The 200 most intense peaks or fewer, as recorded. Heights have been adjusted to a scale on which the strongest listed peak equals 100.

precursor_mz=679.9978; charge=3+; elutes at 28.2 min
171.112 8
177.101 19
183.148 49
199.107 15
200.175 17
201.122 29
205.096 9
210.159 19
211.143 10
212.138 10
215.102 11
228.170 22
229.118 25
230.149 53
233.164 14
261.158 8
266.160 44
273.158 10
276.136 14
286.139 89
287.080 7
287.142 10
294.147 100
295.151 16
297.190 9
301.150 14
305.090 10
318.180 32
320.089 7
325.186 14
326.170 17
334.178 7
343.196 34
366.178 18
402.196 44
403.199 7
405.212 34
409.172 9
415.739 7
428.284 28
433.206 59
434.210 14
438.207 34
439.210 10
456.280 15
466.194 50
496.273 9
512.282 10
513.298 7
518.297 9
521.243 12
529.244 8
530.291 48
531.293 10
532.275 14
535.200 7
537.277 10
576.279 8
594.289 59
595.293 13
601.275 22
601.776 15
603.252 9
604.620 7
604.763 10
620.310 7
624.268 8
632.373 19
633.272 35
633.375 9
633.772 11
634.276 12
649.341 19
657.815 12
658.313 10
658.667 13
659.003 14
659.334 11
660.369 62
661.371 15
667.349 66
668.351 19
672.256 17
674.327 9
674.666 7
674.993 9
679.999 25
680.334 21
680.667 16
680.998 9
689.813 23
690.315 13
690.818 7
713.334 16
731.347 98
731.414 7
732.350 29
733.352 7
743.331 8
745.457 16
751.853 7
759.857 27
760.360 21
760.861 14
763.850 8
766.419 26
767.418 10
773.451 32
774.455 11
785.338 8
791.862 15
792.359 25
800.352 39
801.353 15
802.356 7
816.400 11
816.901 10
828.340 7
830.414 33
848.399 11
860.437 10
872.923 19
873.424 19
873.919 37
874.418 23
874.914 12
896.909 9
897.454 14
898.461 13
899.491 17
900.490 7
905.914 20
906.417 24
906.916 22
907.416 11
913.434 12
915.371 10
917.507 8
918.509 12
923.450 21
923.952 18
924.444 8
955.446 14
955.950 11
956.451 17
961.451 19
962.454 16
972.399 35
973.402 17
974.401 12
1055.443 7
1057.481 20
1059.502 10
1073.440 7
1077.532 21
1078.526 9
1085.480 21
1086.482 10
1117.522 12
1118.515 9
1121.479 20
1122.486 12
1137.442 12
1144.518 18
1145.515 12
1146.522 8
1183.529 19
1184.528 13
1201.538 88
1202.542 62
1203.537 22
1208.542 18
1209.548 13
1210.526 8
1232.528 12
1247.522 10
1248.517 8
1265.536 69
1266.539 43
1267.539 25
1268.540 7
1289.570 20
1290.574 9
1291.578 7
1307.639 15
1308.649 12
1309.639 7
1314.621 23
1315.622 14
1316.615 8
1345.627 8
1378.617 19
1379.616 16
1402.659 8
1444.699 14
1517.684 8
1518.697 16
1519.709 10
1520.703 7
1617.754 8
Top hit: KVDLGFIGSC[Carbamidomethyl]MVHKGDM[Oxidation]K (prob. 99%)
PTMs: carbamidomethylation on C10 and oxidation on M17
Chemical formula: C87H144N24O26S3
Calculated monoisotopic mass: 2036.9846 Da
Precursor mass error: -6.4 ppm
Intensity explained: 80%
Cleavages seen: 16 of 17
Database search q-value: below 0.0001
Source protein: Aconitase (Fjoh_1951, A5FII7)
Species: Flavobacterium johnsoniae
Observed mass: 2036.972 Da
Residues whose order the peaks leave open: M17-K18
Ions assigned: y2 at 294.147, y6 at 731.347, internal DLG at 286.139, y11-CH4SO at 1201.538, y11 at 1265.536, y6-CH4SO at 667.349, y11-CH4SO M+1 at 1202.542, b6 at 660.369, internal DLGF at 433.206, y5 at 594.289, y2-CH4SO at 230.149, y4 at 466.194, y5-CH4SO at 530.291, internal HK at 266.160, y4-CH4SO at 402.196, y11 M+1 at 1266.539, y16-CH4SO(2+) at 873.919, y11(2+) at 633.272, internal FIGS at 405.212, internal HKGD at 438.207, b3 at 343.196, y7 at 830.414, internal LGF at 318.180, b7 at 773.451, internal DL-CO at 201.122, y6 M+1 at 732.350, a4 at 428.284, y14-CH4SO(2+) at 759.857, y7-CH4SO at 766.419, internal DL at 229.118, y14(2+) M+1 at 792.359, precursor(3+) at 679.999, y11 M+2 at 1267.539, y16(2+) M+1 at 906.417, y16-CH4SO(2+) M+1 at 874.418, y12(2+) at 689.813, y12-CH4SO at 1314.621, y11-CH4SO(2+) at 601.275, y11-CH4SO M+2 at 1203.537, b2 at 228.170, y16(2+) M+2 at 906.916, precursor(3+) M+1 at 680.334, y14-CH4SO(2+) M+1 at 760.360, y17-CH4SO(2+) at 923.450, b10 at 1077.532, y16(2+) at 905.914, y9-CH4SO at 1057.481, y9 at 1121.479, b16(2+) M+1 at 873.424, y8 at 961.451, b16(2+) at 872.923, internal GF-CO at 177.101, b2-H2O at 210.159, y6-CH4SO M+1 at 668.351, y12 at 1378.617, a6 at 632.373, y17-CH4SO(2+) M+1 at 923.952, y10-CH4SO at 1144.518, y6(2+) at 366.178, a2 at 200.175, b3-NH3 at 326.170, b9-H2O at 899.491, y17(2+) M+2 at 956.451, precursor(3+) M+2 at 680.667, y12 M+1 at 1379.616, y8 M+1 at 962.454, y2 M+1 at 295.151, a7 at 745.457, y6-H2O at 713.334, y11-CH4SO(2+) M+1 at 601.776, y14(2+) at 791.862, b4 at 456.280, b12 at 1307.639, b6 M+1 at 661.371, y17(2+) at 955.446, y8-CH4SO at 897.454, internal DLGF M+1 at 434.210, internal FI-CO at 233.164, internal KGD at 301.150, y2-H2O at 276.136, precursor-CH4SO(3+) M+1 at 659.003, y14-CH4SO(2+) M+2 at 760.861, b3-H2O at 325.186, y12-CH4SO M+1 at 1315.622, b13 at 1444.699, precursor-CH4SO(3+) at 658.667, y12(2+) M+1 at 690.315, y8-CH4SO M+1 at 898.461, y5 M+1 at 595.293, y10-CH4SO M+1 at 1145.515, b12 M+1 at 1308.649, y12-CH4SO(2+) at 657.815, y11(2+) M+2 at 634.276, y9 M+1 at 1122.486, y16-CH4SO(2+) M+2 at 874.914, y17(2+) M+1 at 955.950, precursor-CH4SO(3+) M+2 at 659.334, internal VD at 215.102, y11(2+) M+1 at 633.772, b7 M+1 at 774.455, y15-CH4SO(2+) at 816.400, y15(2+) at 848.399, y16(2+) M+3 at 907.416, internal GSC[Carbamidomethyl] at 305.090, y7-CH4SO M+1 at 767.418, y5-CH4SO M+1 at 531.293, y12-CH4SO(2+) M+1 at 658.313, internal HKGD M+1 at 439.210, y15-CH4SO(2+) M+1 at 816.901, y10(2+) at 604.763, y11-H2O at 1247.522, b2-NH3 at 211.143, internal DLG M+1 at 287.142, precursor-NH3(3+) at 674.327, precursor(3+) M+3 at 680.998, b10 M+1 at 1078.526, y16-H2O(2+) at 896.909, a6 M+1 at 633.375, b5-NH3 at 496.273, internal GF at 205.096, y3 at 409.172, b9 at 917.507, internal FI at 261.158, y10-CH4SO M+2 at 1146.522, y11-H2O(2+) at 624.268, internal LG at 171.112, y11-H2O M+1 at 1248.517, y12-CH4SO M+2 at 1316.615, y5-H2O at 576.279, b5 at 513.298, y6-CH4SO(2+) at 334.178, b8(2+) at 415.739, internal GSC[Carbamidomethyl]-H2O at 287.080, y12(2+) M+2 at 690.818, b9-H2O M+1 at 900.490, precursor-NH3(3+) M+1 at 674.666, y6 M+2 at 733.352, internal GDM[Oxidation] at 320.089, y11 M+3 at 1268.540, y4-CH4SO M+1 at 403.199

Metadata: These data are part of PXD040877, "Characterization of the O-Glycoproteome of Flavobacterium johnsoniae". The sample under study is from Flavobacterium johnsoniae UW101. The sample: strain: UW101; material: soluble fraction; extract: SDS-PAGE gel bands, trypsin digest. The protease here was trypsin. For these measurements the instrument was Orbitrap Fusion Lumos.